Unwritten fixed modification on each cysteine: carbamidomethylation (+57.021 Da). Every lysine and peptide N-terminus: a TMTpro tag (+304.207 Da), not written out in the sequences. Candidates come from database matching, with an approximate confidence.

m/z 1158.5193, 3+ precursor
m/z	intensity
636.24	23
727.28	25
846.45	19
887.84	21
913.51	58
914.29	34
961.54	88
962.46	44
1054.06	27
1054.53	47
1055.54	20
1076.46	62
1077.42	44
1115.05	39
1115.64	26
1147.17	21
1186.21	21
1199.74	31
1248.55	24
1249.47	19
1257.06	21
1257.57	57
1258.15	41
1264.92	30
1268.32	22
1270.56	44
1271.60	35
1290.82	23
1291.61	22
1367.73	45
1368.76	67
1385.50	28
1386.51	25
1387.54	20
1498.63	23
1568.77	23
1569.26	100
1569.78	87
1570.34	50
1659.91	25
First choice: INENADGSFDYGLFQIN(deam)GHYWCNDYR
Estimated confidence: high
Formula: C149[13C]7H214N38[15N]2O49S | Calculated monoisotopic mass: 3472.5380 Da | Share of listed intensity explained: 51% | Cleavages seen: 11 of 25 | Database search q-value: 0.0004 | From protein: Glycosyl hydrolases family 22 (GH22) domain-containing protein (EGK_08423, A0A8J8XDR6) | Protein's organism: Macaca mulatta | Neutral mass: 3472.536 Da
Identified fragments: y5 = 727.28; y6 = 913.51; y7 = 1076.46; y9 = 1270.56; y10 = 1385.50; y11 = 1498.63; y13(2+) = 887.84; y16(2+) = 1054.06; y20(2+) = 1257.06; b5 = 846.45; b6 = 961.54; b10 = 1367.73; b19(2+) = 1199.74; b24(2+) = 1568.77; b12-18 = 1569.78; b6+i = 962.46; y7+i = 1077.42; y9+i = 1271.60; y10+i = 1386.51

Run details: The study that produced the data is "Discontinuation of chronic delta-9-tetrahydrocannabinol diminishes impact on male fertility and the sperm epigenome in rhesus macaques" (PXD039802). The biological source of the sample is Macaca mulatta. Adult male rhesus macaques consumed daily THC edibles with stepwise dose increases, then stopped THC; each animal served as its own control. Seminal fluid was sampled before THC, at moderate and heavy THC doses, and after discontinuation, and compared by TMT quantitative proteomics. Experimental condition: run type: fraction series; material: seminal fluid; mixed conditions: pre-THC, moderate THC, heavy THC and post-discontinuation samples plus pooled reference. The peptides come from proteins digested with trypsin. Note that the instrument was Orbitrap Fusion. The fragment scans are low resolution (about ±0.5 m/z).